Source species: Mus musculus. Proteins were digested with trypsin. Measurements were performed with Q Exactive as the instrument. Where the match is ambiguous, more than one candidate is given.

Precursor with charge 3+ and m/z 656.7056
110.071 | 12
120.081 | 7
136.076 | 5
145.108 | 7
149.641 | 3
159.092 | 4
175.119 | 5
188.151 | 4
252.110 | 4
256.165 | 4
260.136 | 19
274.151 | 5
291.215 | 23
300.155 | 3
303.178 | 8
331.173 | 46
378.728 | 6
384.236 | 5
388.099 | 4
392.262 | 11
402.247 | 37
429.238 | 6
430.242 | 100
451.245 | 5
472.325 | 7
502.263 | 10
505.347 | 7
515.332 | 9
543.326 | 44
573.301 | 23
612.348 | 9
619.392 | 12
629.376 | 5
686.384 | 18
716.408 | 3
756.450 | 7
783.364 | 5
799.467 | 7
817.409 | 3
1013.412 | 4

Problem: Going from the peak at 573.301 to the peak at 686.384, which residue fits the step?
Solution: The gap comes to 113.083. The residue that fits is leucine or isoleucine (L/I), residue mass 113.084.

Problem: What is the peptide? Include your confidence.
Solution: (itraq4)-ELDAIIQEGVHNITK(itraq4)
Confidence: firm, 99%
Alternative assignments: none found

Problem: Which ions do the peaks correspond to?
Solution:
H immonium: 110.071
tag ion: 145.108
b1: 274.151
y1: 291.215
internal-LDA: 300.155
y5 2+: 378.728
y2: 392.262
b3: 502.263
y3: 505.347
b4: 573.301
y4: 619.392
b5: 686.384
y5: 756.450
b6: 799.467